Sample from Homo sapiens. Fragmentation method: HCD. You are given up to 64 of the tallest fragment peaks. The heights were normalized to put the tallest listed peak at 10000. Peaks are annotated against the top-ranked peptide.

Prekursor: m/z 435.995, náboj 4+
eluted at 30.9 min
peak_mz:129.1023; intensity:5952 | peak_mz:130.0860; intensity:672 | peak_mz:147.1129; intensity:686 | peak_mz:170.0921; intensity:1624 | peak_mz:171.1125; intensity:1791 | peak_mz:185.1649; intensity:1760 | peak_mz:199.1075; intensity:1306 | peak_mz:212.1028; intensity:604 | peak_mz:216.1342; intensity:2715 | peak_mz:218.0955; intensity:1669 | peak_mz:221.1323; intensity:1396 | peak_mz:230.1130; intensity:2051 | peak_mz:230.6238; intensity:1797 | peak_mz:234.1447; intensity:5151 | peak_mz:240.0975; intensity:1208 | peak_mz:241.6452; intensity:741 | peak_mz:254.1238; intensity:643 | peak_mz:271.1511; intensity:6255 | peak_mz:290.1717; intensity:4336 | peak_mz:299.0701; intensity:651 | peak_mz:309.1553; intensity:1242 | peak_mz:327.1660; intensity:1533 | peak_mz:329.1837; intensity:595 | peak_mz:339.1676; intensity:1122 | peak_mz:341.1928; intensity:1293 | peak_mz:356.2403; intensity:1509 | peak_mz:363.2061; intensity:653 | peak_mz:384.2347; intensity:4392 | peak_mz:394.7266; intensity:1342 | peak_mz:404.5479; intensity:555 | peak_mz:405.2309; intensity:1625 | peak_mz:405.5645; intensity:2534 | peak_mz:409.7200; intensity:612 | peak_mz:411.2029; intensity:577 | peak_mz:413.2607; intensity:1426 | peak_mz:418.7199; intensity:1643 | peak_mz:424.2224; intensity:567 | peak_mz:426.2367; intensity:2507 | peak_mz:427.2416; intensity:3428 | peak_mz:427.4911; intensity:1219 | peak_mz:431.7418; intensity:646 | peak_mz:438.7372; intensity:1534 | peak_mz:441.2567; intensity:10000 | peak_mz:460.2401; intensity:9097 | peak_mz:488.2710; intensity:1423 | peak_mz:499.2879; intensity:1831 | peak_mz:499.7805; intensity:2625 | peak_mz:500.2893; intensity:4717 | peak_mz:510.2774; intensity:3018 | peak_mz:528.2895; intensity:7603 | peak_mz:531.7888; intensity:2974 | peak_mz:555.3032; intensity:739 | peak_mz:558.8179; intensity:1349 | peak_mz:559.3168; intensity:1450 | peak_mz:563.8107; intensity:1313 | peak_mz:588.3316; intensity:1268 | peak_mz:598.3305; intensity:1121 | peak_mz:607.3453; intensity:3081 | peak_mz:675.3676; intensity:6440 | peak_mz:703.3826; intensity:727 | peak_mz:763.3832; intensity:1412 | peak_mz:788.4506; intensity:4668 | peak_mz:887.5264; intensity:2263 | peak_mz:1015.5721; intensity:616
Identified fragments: 147.1129 (y1), 234.1447 (y2), 460.2401 (y4), 230.6238 (y4++), 588.3316 (y5), 675.3676 (y6), 788.4506 (y7), 394.7266 (y7++), 887.5264 (y8), 1015.5721 (y9), 558.8179 (y10++), 607.3453 (y11++), 405.2309 (y11+++), 271.1511 (b2), 384.2347 (b3), 441.2567 (b4), 221.1323 (b4++), 528.2895 (b5), 129.1023 (y1-H2O), 130.0860 (y1-NH3), 216.1342 (y2-H2O), 329.1837 (y6-H2O++), 499.2879 (y9-H2O++), 499.7805 (y9-NH3++), 254.1238 (b2-NH3), 510.2774 (b5-H2O), 418.7199 (b8-H2O++), 356.2403 (a3), 413.2607 (a4), 431.7418 (precursor-NH3++++), 171.1125 (internal-LG), 199.1075 (internal-PT), 212.1028 (internal-TQ-H2O), 230.1130 (internal-TQ), 309.1553 (internal-PTQ-H2O), 327.1660 (internal-PTQ), 426.2367 (internal-PTQV), 559.3168 (y10++ 13C)
Proposed peptide: RNLGSPTQVISKPESK
How sure: very high, 99%
Modifications: none
Matched intensity: 72%
Bonds covered: 13 of 15
Protein: TERF1-interacting nuclear factor 2 (TINF2, Q9BSI4)
Location: 291-306
Protein's organism: Homo sapiens
Stretches of unproven order: R1-N2, P13-E14